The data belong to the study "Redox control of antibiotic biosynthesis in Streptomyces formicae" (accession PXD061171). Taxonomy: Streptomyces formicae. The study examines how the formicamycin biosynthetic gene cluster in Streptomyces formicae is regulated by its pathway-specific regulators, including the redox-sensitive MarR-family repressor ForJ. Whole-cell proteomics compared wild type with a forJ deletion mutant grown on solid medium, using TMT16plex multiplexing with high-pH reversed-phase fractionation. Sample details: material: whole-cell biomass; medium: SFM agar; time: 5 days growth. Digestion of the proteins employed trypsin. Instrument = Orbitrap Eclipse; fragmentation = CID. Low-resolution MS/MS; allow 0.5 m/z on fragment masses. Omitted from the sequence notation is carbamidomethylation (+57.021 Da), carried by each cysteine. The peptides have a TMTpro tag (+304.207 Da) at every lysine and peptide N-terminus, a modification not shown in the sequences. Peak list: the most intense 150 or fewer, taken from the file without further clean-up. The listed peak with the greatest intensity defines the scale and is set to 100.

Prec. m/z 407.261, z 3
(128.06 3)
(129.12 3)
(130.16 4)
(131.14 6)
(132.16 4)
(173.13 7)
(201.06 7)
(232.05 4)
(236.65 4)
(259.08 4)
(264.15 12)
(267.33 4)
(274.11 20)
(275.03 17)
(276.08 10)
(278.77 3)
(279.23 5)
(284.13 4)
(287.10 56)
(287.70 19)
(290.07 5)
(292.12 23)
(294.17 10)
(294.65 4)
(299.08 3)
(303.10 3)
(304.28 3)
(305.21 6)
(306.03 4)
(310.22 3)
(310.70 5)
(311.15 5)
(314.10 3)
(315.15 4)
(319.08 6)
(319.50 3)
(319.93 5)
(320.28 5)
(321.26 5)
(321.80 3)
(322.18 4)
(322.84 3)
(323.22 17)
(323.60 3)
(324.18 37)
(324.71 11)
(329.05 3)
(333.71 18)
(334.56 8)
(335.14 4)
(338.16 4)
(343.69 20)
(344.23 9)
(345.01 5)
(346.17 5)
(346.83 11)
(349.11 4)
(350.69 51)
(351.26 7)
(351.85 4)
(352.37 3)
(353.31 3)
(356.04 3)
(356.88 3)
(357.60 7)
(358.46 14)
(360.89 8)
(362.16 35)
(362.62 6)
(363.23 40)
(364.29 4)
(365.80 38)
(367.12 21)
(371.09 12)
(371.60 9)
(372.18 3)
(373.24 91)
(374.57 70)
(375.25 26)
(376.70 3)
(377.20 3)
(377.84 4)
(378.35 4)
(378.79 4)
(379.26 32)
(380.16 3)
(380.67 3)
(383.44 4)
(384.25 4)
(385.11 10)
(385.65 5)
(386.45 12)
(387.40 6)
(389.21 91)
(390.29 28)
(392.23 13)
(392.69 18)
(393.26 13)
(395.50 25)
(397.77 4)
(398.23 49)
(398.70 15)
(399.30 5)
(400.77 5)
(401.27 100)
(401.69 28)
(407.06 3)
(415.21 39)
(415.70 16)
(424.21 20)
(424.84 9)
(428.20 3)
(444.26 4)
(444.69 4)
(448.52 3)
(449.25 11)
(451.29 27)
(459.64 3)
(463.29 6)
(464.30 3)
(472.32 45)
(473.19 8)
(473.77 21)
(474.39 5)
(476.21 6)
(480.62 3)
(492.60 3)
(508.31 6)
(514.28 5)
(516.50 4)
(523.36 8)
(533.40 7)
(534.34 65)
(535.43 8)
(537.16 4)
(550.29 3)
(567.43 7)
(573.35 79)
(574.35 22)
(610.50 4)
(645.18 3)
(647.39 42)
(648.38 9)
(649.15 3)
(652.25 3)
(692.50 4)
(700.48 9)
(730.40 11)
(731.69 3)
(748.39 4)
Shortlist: {"GTAITVVVR": "almost certain, 99%"}
Calculated monoisotopic mass: 1218.7621 Da | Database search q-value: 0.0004 | Source protein: Aminopeptidase N (KY5_7107c, A0A291QL00) | Measured neutral mass: 1218.761 Da
Peak annotations:
y2: 274.11
y3: 373.24
y4: 472.32
y5: 573.35
y5++: 287.10
y6++: 343.69
y7++: 379.26
b1: 362.16
b2: 463.29
b3: 534.34
b4: 647.39
b4++: 324.18
b5++: 374.57
b6++: 424.21
b7++: 473.77
b5-H2O: 730.40
b5-H2O++: 365.80
b6-H2O++: 415.21
parent-H2O+++: 401.27
y4 isotope: 473.19
b3 isotope: 535.43
y5 isotope: 574.35
b4 isotope: 648.38